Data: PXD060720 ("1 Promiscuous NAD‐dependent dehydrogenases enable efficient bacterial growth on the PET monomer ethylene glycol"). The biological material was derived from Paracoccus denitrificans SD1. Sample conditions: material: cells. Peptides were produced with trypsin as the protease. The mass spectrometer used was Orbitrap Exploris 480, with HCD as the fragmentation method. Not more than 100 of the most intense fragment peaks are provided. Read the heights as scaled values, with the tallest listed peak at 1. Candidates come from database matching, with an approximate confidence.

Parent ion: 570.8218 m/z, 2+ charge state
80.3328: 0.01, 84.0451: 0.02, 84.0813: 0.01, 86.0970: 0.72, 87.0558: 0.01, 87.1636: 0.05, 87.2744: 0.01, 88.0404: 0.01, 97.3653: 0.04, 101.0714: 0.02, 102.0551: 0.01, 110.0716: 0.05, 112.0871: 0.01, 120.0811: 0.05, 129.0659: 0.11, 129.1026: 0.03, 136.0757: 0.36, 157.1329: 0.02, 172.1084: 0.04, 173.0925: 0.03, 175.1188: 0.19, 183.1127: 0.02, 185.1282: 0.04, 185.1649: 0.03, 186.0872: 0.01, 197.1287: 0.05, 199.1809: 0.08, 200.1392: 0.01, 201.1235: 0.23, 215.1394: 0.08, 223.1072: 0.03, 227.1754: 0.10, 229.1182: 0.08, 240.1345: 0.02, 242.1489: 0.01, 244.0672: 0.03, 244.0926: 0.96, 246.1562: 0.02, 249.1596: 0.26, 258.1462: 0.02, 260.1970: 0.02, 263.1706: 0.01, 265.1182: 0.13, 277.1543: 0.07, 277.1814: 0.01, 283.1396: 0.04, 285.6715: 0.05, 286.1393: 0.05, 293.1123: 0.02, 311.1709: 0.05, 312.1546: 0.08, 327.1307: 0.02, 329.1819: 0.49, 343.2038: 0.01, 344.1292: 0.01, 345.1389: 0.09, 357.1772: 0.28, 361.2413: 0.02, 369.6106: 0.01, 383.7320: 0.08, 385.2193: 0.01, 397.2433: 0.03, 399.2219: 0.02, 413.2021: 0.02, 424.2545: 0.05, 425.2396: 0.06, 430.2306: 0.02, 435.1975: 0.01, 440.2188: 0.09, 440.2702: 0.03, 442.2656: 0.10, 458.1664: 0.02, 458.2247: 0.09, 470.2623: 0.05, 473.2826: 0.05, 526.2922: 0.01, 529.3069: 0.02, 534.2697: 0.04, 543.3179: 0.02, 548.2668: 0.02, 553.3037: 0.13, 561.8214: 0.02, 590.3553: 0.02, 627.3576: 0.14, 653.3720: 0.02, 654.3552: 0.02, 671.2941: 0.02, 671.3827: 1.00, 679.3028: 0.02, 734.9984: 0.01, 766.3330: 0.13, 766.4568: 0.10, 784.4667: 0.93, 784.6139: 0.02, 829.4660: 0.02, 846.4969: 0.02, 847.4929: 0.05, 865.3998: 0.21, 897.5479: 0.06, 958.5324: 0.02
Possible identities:
#1 AGDILTPANLR (0.99)
Elemental formula: C49H85N15O16 | Monoisotopic mass: 1139.6299 Da | Mass error: -0.7 ppm | Matched intensity: 66% | Backbone bonds with an ion: 7 of 10 | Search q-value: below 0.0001 | Order not fixed by the main ion series: A1-G2, A8-L10
Matched peaks:
  671.38 y6
  244.09 b3
  784.47 y7
  86.10 immonium L/I
  329.18 a4
  357.18 b4
  201.12 DI-CO internal
  175.12 y1
  129.07 b2
  227.18 IL internal
  442.27 a5
  766.46 y7-H2O
  199.18 IL-CO internal
  229.12 DI internal
  215.14 LT internal
  383.73 y7-H2O^2+
  897.55 y8
  470.26 b5
  285.67 y5^2+
  286.14 GDI internal
  473.28 y4
  197.13 LT-H2O internal
  283.14 PAN internal
  440.27 y8-H2O^2+
  101.07 a2
  561.82 p-H2O^2+
  654.36 y6-NH3
  399.22 GDIL internal
  653.37 y6-H2O
  526.29 y10-H2O^2+
  112.09 immonium R-NH3
  385.22 y3-NH3
  186.09 AN internal
  88.04 immonium D
  87.06 immonium N